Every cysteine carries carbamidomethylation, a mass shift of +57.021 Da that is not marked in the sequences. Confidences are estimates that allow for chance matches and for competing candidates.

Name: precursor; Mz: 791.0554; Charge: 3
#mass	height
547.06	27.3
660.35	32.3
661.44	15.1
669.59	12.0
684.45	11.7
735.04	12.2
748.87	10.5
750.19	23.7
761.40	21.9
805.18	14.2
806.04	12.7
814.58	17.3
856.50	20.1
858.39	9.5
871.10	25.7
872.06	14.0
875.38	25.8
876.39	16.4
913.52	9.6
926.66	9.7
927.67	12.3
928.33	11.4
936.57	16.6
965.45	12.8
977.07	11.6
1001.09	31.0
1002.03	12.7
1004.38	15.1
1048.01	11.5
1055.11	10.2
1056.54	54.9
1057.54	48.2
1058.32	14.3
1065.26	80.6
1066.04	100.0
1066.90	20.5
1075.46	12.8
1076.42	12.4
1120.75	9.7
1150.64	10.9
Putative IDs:
1. LQEEMLQR[+10.0083]EEAENTLQSFR[+10.0083] (0.99)
Elemental formula: C86[13C]12H159N21[15N]8O36S | Calculated monoisotopic mass: 2370.1389 Da | Mass error: +2.3 ppm | Backbone bonds with an ion: 11 of 18 | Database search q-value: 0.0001 | Protein match: Vimentin (VIM, P08670) | Species: Homo sapiens | Observed mass: 2370.144 Da
Peak assignments: 660.35 y5 | 761.40 y6 | 875.38 y7 | 1004.38 y8 | 1075.46 y9 | 814.58 y13^2 | 871.10 y14^2 | 936.57 y15^2 | 1001.09 y16^2 | 1065.26 y17^2 | 684.45 b11^2 | 748.87 b12^2 | 856.50 b14^2 | 977.07 b16^2 | 858.39 y7-NH3 | 1056.54 y17-H2O^2 | 661.44 y5+i | 876.39 y7+i

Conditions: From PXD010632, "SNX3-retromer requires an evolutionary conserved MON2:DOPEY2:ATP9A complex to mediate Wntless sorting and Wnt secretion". Species of origin: Homo sapiens. Sample details: strain: RPE-1; material: cell lysate; extract: GFP nanotrap immunoprecipitation; silac channels: GFP (light), GFP-SNX3 (medium), GFP-SNX12 (heavy). Proteins were cut into peptides with trypsin. Tandem mass spectra were obtained on LTQ Orbitrap Velos by means of CID fragmentation. Fragment m/z values are accurate only to about 0.5.